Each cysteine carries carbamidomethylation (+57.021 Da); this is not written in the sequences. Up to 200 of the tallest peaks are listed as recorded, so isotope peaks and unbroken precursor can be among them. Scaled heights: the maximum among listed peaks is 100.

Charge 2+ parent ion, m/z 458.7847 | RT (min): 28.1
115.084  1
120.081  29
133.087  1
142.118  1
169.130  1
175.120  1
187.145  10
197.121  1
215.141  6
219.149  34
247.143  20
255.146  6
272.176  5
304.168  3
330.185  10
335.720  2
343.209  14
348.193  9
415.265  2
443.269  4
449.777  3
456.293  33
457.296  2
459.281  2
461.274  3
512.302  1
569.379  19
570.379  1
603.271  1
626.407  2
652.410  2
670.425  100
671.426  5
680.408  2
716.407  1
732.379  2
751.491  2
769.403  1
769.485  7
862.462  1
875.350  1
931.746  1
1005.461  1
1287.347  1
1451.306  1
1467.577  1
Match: FVTILAPR [secure, 99%]
Modified residues: none
Formula: C44H73N11O10
Monoisotopic mass: 915.5542 Da
Error: +0.7 ppm
Bonds covered: 7 of 7
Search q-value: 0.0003
Source protein: Probable polygalacturonase (LOC101499011, A0A1S2XLV6)
Residues: 219-226
Order not fixed by the main ion series: none
Fragment ions: 175.120 [y1] | 272.176 [y2] | 343.209 [y3] | 456.293 [y4] | 569.379 [y5] | 670.425 [y6] | 335.720 [y6²⁺] | 769.485 [y7] | 247.143 [b2] | 348.193 [b3] | 461.274 [b4] | 255.146 [y2-NH3] | 652.410 [y6-H2O] | 751.491 [y7-H2O] | 330.185 [b3-H2O] | 443.269 [b4-H2O] | 219.149 [a2] | 449.777 [parent-H2O²⁺] | 187.145 [int. TI-CO] | 215.141 [int. TI] | 120.081 [immonium F] | 457.296 [y4 iso1] | 570.379 [y5 iso1] | 671.426 [y6 iso1]

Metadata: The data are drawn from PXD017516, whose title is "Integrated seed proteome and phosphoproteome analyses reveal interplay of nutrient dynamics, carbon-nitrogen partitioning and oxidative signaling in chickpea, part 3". The sample material stems from Cicer arietinum. Enzyme: trypsin. The spectra were recorded on TripleTOF 6600.